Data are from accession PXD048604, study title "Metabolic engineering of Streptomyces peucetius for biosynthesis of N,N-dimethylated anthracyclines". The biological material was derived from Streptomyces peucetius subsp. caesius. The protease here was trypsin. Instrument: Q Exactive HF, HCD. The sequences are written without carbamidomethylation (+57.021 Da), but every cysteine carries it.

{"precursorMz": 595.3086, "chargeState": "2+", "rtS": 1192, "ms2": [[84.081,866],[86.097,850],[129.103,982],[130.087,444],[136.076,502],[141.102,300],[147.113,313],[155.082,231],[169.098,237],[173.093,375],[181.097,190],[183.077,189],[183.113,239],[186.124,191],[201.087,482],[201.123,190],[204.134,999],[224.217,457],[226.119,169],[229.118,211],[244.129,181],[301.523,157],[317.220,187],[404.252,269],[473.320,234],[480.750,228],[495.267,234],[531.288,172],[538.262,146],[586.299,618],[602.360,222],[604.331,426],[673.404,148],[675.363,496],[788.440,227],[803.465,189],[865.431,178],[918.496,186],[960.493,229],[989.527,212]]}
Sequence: unassigned